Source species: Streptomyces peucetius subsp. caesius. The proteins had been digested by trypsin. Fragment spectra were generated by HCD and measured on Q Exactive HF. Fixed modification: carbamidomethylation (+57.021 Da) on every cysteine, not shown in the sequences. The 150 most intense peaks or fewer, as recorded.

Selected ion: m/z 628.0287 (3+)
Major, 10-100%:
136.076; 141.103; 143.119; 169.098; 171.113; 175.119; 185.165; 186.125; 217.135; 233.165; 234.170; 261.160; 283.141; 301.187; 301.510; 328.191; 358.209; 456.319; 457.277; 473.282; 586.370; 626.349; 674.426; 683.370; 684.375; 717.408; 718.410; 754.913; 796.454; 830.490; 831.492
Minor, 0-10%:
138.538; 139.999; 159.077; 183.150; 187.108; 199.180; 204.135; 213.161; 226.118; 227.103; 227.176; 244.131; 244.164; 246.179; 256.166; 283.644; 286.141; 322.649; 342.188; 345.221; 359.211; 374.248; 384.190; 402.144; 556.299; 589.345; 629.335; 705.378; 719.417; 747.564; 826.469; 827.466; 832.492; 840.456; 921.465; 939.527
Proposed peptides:
- VAVNATPANTLLMLQAVR (fairly high, 90%)
PTMs: none
Calculated monoisotopic mass: 1881.0506 Da
Precursor error: +7.3 ppm
Residues whose order the peaks leave open: V1-A2, V3-T6, P7-L11, A16-V17
Explained peaks: 830.490 [y7], 717.408 [y6], 175.119 [y1], 586.370 [y5], 831.492 [y7 iso1], 143.119 [a2], 171.113 [b2], 473.282 [y4], 283.141 [int(PAN)], 718.410 [y6 iso1], 921.465 [b10-18], 556.299 [b6], 384.190 [int(NATP)], 832.492 [y7 iso2], 345.221 [y3], 719.417 [y6 iso2]